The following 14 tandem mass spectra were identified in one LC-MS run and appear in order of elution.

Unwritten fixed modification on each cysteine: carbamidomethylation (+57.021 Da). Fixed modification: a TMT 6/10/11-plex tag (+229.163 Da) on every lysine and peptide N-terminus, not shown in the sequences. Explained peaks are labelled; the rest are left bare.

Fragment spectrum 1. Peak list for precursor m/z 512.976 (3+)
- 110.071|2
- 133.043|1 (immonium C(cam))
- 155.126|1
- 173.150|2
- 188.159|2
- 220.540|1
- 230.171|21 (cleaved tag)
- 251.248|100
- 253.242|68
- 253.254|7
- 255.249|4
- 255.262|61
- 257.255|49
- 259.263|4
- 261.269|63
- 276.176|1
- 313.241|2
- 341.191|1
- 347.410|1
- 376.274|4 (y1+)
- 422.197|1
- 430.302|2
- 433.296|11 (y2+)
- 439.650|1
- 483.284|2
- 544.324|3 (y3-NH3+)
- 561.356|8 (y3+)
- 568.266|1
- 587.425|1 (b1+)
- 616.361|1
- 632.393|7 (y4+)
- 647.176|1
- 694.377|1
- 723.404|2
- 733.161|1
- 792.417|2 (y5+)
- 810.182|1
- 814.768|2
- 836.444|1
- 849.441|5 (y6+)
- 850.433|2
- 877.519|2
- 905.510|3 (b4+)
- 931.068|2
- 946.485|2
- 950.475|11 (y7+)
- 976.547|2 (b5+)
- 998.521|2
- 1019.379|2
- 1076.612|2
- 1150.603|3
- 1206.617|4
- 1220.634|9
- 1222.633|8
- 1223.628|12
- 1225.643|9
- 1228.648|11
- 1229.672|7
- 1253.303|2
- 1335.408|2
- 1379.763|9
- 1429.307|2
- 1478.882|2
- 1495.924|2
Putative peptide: KTGCAQGK, 90%
Molecular formula: C57[13C]12H120N15[15N]3O18S
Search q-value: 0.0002
Stretches of unproven order: none

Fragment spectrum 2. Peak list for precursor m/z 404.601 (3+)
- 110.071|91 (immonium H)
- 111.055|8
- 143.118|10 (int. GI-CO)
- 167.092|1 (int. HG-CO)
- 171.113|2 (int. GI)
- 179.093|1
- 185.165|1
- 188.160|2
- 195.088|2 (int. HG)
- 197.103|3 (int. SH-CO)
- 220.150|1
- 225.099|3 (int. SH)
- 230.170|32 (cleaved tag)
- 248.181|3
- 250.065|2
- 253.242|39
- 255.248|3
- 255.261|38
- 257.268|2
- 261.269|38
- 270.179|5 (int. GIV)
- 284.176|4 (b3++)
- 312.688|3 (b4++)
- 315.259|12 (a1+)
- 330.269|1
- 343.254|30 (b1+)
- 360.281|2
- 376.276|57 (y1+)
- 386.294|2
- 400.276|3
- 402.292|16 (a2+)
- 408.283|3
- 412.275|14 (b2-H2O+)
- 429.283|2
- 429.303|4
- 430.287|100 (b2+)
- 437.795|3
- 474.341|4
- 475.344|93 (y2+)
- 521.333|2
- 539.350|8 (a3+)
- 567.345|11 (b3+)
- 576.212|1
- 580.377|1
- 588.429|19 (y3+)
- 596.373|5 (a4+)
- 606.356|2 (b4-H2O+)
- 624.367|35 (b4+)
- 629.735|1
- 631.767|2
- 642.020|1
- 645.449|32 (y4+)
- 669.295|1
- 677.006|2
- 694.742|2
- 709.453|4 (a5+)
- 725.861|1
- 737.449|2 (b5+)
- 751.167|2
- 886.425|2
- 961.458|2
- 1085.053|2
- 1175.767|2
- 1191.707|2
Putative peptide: LSHGIVK, 99%
Molecular formula: C50[13C]8H100N12[15N]2O13
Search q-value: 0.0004
Stretches of unproven order: none

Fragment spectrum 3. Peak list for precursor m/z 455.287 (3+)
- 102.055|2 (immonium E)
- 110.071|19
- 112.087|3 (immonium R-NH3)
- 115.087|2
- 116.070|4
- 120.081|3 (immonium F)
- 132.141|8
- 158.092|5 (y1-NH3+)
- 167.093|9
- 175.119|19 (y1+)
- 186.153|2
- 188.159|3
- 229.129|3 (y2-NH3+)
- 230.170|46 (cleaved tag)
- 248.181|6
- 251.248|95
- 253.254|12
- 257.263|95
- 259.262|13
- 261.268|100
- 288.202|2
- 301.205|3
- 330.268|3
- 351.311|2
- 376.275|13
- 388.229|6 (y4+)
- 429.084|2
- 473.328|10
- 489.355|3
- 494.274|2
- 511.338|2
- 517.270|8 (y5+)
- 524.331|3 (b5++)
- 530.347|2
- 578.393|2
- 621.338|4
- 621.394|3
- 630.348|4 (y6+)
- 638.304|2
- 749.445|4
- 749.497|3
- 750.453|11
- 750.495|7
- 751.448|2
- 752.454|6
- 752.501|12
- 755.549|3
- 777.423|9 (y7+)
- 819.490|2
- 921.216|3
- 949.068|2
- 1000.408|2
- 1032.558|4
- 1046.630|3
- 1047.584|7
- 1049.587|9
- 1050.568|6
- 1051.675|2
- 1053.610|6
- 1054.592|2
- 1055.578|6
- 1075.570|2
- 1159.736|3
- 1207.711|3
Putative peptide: KFIEAAAR, 90%
Molecular formula: C57[13C]8H108N14[15N]2O15
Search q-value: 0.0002
Protein match: COP9 signalosome complex subunit 4 (MGAL_10B001516, A0A8B6CLS4)
Species: Mytilus galloprovincialis
Stretches of unproven order: none

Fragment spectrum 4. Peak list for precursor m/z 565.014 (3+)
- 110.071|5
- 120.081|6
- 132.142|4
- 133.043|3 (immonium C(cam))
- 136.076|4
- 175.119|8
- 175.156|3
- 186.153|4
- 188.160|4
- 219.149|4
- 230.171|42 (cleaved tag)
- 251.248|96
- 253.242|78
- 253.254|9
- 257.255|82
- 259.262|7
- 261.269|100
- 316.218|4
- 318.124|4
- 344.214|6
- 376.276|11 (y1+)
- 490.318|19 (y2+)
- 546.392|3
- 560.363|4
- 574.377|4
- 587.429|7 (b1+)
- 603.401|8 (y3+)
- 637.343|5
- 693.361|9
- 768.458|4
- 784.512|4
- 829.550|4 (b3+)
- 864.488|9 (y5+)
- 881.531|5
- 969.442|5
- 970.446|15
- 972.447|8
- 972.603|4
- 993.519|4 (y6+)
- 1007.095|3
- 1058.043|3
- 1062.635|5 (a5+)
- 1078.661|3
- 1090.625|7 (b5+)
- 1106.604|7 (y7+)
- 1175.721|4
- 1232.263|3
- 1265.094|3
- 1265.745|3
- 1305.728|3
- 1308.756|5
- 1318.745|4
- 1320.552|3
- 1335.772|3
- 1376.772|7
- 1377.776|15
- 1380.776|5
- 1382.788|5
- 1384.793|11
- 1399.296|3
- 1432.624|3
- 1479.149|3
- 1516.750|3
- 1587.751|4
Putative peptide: KIETCINK, 90%
Molecular formula: C66[13C]12H136N15[15N]3O20S
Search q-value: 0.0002
Protein match: Poly [ADP-ribose] polymerase (MGAL_10B064142, A0A8B6HEG2)
Species: Mytilus galloprovincialis
Stretches of unproven order: T4-C5

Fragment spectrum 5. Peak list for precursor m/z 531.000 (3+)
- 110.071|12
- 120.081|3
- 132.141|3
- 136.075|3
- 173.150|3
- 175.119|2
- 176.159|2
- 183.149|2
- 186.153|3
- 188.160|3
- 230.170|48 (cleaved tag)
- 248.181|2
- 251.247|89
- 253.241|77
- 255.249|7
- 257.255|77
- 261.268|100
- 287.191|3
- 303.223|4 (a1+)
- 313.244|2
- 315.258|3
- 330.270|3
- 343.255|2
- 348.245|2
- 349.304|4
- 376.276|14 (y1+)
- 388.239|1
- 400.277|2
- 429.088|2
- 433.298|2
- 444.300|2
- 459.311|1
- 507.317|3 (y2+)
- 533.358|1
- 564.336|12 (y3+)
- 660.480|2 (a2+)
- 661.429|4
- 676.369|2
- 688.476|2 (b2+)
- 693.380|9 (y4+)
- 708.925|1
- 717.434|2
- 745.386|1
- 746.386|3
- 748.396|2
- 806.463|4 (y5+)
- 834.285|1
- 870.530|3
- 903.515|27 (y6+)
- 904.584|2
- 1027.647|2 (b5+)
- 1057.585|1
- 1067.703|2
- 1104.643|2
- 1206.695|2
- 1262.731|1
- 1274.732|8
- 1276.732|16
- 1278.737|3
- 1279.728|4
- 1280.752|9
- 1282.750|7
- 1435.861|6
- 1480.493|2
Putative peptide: TKPLEGMK, 90%
Molecular formula: C63[13C]12H130N13[15N]3O18S
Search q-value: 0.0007
Protein match: Poly [ADP-ribose] polymerase (MGAL_10B060864, A0A8B6H758)
Species: Mytilus galloprovincialis
Stretches of unproven order: T1-K2

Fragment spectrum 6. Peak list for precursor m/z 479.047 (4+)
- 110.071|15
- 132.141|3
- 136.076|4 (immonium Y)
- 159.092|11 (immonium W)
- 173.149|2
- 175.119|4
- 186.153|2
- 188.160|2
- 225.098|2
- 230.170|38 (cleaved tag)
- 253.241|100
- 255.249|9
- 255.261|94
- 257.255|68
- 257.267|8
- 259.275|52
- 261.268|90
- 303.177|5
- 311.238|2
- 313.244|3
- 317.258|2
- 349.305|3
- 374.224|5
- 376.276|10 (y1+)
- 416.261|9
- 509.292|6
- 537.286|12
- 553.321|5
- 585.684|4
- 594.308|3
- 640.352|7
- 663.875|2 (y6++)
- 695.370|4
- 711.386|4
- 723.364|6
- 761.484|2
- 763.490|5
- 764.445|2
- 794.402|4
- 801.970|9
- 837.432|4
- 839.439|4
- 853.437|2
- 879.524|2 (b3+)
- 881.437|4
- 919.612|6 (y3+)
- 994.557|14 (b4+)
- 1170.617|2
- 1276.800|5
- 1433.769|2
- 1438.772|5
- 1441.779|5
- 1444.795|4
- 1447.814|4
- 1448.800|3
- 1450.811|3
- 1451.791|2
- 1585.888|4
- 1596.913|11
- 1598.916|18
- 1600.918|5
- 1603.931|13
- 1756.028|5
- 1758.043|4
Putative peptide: KYEDWKK, 90%
Molecular formula: C79[13C]16H149N15[15N]4O21
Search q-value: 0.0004
Protein match: protein-disulfide reductase (MGAL_10B069306, A0A8B6C4N8)
Species: Mytilus galloprovincialis
Stretches of unproven order: Y2-E3, W5-K6

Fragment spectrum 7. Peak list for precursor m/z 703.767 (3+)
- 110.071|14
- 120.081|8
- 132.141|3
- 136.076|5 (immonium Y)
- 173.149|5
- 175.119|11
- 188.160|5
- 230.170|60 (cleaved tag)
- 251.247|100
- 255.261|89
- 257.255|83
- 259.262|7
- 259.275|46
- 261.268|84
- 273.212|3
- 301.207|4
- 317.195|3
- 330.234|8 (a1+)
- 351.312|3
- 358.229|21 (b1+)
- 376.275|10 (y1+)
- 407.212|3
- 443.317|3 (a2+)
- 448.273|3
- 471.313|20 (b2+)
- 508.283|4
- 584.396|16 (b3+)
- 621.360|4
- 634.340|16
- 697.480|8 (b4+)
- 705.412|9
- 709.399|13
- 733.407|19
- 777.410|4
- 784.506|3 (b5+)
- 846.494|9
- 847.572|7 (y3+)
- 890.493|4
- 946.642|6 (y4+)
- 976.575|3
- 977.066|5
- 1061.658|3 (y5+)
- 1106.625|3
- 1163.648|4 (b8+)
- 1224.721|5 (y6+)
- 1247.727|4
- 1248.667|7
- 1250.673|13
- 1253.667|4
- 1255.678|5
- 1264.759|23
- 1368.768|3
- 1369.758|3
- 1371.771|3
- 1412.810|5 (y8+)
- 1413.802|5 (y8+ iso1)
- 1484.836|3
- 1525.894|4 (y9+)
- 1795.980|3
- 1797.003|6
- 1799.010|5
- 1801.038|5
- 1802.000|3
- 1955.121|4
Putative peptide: QLIISTYDVNKK, 90%
Molecular formula: C88[13C]12H168N19[15N]3O26
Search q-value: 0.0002
Protein match: Prostaglandin reductase 1 (MGAL_10B012556, A0A8B6D491)
Species: Mytilus galloprovincialis
Stretches of unproven order: N10-K11

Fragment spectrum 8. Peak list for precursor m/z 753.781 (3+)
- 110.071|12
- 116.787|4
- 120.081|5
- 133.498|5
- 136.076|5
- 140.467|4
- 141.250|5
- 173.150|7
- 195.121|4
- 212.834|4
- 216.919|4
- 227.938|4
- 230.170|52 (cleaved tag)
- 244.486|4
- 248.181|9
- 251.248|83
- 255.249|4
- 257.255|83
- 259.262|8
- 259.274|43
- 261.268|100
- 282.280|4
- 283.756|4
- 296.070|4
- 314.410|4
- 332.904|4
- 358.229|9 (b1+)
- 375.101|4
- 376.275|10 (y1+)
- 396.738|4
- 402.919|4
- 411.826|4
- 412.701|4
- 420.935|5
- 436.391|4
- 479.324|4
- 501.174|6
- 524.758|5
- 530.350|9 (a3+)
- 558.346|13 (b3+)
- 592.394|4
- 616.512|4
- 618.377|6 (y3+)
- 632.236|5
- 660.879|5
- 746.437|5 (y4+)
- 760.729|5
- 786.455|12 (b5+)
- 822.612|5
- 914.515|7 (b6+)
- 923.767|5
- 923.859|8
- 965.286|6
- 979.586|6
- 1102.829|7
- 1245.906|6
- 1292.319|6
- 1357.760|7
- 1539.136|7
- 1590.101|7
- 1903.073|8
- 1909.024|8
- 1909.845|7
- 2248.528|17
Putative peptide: QSLIDQLKEQNQK, 90%
Molecular formula: C90[13C]12H174N23[15N]3O30
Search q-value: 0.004
Protein match: Kinesin-like protein (MGAL_10B045046, A0A8B6GL53)
Species: Mytilus galloprovincialis
Stretches of unproven order: S2-L3, I4-D5, L7-E9, N11-Q12

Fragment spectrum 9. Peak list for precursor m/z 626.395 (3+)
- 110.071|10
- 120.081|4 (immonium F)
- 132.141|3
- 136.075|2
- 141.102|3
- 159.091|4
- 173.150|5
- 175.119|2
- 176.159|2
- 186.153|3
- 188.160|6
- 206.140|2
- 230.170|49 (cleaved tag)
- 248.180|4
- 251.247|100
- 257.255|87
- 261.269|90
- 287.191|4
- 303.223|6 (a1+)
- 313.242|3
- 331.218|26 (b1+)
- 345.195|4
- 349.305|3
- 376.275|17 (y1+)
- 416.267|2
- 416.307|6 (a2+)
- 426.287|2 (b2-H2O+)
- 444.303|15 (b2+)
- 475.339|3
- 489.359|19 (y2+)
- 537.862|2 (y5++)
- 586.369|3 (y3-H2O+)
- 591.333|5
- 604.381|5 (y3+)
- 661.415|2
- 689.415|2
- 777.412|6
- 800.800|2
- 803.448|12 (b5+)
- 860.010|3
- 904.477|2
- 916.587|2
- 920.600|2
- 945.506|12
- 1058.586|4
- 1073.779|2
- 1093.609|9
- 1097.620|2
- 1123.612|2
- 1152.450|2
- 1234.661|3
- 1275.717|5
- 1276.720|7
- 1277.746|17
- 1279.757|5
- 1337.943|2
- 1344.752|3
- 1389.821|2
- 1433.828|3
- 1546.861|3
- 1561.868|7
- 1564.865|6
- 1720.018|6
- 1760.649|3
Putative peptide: TIPFDKLDIK, 99%
Molecular formula: C80[13C]12H152N15[15N]3O22
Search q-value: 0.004
Protein match: Methyltransferase FkbM domain-containing protein (MGAL_10B003049, A0A8B6GH22)
Species: Mytilus galloprovincialis
Stretches of unproven order: P3-D5, K6-L7

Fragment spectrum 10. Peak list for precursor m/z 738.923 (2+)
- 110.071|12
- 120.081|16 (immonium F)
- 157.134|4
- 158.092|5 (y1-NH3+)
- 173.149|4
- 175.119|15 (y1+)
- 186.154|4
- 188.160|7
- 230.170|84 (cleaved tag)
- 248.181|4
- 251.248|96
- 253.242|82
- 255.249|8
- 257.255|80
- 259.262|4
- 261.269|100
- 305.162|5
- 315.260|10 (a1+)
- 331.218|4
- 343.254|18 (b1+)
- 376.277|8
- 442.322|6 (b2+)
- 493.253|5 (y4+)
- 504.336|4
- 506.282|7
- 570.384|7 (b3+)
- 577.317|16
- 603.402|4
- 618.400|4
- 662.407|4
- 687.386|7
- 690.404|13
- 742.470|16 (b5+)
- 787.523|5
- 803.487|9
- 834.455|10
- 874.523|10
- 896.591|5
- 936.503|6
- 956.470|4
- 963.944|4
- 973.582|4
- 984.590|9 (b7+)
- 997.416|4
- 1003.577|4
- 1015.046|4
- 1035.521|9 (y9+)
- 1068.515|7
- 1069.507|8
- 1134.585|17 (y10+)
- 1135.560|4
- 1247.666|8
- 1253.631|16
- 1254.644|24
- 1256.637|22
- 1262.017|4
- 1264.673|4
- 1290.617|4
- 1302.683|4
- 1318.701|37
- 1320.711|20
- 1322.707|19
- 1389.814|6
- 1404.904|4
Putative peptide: LVQTALENFGR, 90%
Molecular formula: C63[13C]4H110N17[15N]O19
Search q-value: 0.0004
Protein match: Peroxisomal multifunctional enzyme type 2 (MGAL_10B024221, A0A8B6HP91)
Species: Mytilus galloprovincialis
Stretches of unproven order: T4-A5, L6-E7, N8-G10

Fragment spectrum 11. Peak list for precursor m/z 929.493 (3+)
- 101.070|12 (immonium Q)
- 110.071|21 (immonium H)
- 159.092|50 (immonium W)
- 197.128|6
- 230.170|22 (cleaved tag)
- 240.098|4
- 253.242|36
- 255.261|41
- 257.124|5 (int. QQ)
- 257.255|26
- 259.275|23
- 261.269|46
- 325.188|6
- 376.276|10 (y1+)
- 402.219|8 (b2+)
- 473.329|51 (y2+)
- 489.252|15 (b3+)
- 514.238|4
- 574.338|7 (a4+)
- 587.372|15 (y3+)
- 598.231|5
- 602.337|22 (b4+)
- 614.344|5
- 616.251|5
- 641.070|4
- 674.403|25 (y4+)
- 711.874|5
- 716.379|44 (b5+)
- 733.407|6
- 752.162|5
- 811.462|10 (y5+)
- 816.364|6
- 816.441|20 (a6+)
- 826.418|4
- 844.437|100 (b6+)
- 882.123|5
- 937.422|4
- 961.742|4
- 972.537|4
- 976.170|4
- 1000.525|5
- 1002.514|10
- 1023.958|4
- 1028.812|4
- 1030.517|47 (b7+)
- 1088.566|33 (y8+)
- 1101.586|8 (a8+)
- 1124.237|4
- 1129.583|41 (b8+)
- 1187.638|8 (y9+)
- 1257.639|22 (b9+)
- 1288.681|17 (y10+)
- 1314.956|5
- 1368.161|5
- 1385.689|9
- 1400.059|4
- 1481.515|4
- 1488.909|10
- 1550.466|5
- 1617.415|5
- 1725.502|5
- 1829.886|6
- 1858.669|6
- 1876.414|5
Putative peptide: GDSLNQWVQQITVGGYHSNPK, 99%
Molecular formula: C118[13C]8H194N32[15N]2O37
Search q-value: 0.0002
Protein match: PFL domain-containing protein (MGAL_10B084225, A0A8B6H7L8)
Species: Mytilus galloprovincialis
Stretches of unproven order: G1-D2, Q10-I11, G14-Y16

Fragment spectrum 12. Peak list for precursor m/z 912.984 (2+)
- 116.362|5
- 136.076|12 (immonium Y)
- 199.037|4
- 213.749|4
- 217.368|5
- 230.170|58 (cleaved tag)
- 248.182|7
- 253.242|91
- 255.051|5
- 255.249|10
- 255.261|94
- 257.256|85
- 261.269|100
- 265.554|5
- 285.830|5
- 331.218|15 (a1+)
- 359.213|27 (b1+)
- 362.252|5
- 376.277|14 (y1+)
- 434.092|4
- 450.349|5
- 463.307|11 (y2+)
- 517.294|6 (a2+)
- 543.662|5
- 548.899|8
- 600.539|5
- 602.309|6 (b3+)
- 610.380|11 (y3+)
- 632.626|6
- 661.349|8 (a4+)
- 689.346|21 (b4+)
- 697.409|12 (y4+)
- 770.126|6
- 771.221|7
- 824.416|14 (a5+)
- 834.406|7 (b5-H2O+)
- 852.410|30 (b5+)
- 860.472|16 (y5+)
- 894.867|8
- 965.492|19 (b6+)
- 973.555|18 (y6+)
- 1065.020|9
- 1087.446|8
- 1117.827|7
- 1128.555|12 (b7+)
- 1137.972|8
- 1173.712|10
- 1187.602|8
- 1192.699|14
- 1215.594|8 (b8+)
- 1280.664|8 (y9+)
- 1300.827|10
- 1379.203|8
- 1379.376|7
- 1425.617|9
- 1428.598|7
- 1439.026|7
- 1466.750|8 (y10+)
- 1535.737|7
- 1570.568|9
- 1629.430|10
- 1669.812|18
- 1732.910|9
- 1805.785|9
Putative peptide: EWGSYLYSFSK, 99%
Molecular formula: C82[13C]8H127N15[15N]2O23
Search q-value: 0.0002
Protein match: BSD domain-containing protein (MGAL_10B012331, A0A8B6DC02)
Species: Mytilus galloprovincialis
Stretches of unproven order: none

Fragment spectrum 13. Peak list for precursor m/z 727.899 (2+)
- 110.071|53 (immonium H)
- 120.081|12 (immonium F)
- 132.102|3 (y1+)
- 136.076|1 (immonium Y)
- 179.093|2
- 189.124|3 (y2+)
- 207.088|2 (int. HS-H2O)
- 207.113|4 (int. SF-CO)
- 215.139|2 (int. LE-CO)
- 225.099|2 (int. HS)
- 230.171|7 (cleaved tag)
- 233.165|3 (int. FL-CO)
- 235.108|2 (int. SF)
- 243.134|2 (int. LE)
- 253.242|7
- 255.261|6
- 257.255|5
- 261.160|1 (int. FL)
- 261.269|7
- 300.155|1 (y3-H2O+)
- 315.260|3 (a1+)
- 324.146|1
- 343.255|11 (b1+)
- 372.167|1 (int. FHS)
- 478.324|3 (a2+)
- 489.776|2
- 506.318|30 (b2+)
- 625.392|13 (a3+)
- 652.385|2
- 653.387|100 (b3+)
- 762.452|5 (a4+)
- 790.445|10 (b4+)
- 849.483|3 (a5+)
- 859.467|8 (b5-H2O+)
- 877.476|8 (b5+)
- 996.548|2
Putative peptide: LYFHSFLEGL, 99%
Molecular formula: C69[13C]4H104N13[15N]O17
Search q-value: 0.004
Protein match: Uncharacterized protein (MGAL_10B005902, A0A8B6GYD3)
Species: Mytilus galloprovincialis
Stretches of unproven order: F6-E8

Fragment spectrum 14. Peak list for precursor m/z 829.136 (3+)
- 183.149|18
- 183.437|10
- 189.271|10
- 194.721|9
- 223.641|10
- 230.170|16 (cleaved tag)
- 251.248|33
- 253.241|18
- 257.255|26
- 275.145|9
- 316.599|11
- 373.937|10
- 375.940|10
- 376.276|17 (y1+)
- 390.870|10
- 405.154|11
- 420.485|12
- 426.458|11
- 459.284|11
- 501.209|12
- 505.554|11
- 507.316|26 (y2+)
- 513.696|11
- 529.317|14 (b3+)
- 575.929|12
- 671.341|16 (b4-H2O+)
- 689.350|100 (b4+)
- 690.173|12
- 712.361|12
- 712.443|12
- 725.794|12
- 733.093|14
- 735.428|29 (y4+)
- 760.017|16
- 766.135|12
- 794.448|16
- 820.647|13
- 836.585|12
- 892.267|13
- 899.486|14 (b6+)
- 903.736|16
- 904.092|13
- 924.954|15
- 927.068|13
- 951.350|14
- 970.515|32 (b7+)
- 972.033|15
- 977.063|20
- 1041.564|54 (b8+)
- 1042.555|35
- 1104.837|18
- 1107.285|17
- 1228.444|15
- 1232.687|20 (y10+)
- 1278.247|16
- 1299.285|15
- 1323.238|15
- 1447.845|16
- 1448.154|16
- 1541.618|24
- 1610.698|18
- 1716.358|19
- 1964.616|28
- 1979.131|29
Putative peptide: GELCPLAAVIGGIAAQEVMK, 90%
Molecular formula: C104[13C]8H191N25[15N]2O31S2
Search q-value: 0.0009
Protein match: E1 ubiquitin-activating enzyme (MGAL_10B049942, A0A8B6GA17)
Species: Mytilus galloprovincialis
Stretches of unproven order: G1-L3, P5-L6, V9-I10, G11-Q16, E17-V18

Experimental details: Sampled organism(s): Mytilus galloprovincialis. The sample: run type: fraction series; material: gills; mixed conditions: control, solvent control (acetone) and TDCPP 10 µg/L at 7 and 28 days; extract: high pH reversed-phase peptide fraction; fraction: fraction 7. Proteins were subjected to digestion with trypsin. Acquisition instrument: LTQ Orbitrap Elite.